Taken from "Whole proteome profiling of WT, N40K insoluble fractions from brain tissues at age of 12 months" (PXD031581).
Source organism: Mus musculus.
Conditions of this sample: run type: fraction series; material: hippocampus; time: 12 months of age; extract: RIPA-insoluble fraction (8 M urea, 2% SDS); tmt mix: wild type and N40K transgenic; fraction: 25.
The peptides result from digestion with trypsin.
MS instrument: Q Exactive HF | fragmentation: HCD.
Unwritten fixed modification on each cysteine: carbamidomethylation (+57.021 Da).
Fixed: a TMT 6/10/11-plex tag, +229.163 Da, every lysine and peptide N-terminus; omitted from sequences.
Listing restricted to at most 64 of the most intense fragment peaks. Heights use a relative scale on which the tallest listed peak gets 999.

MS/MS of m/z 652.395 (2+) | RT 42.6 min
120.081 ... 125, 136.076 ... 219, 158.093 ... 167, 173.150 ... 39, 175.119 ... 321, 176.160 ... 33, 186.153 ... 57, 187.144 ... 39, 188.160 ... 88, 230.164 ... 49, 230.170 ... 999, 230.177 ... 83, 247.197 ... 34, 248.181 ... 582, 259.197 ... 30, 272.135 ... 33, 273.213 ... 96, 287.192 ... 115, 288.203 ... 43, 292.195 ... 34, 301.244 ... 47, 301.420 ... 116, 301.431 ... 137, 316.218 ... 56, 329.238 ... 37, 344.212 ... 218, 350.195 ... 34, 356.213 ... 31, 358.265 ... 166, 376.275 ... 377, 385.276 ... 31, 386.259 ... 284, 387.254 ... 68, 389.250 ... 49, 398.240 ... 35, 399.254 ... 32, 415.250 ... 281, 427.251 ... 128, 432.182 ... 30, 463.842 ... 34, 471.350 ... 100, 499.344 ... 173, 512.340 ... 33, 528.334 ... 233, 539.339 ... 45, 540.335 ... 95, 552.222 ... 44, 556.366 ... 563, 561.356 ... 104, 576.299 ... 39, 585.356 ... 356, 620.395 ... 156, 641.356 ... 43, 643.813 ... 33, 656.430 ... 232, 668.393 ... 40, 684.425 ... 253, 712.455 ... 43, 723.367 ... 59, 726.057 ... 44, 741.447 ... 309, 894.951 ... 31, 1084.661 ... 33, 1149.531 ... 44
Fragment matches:
| m/z | ion |
|---|---|
| 376.275 | y1 +K |
| 344.212 | b1 +N |
| 415.250 | b2 +A |
| 528.334 | b3 +L |
| 585.356 | b4 +G |
| 684.425 | b5 +V |
| 358.265 | y1-H2O |
| 556.366 | y3-CH4SO |
| 712.455 | y5-CH4SO |
| 316.218 | a1 |
| 387.254 | a2 |
| 656.430 | a5 |
| 620.395 | p-CH4SO++ |
| 230.170 | tag ion |
Candidates:
#1 NALGVPM[Oxidation]K: 0.98
PTMs: oxidation on M7; Intensity explained: 47%; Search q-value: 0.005; Source protein: Intermembrane lipid transfer protein VPS13C (Vps13c, Q8BX70); Position in protein: 2423-2430; Taxon: Mus musculus; Neutral mass: 1302.775 Da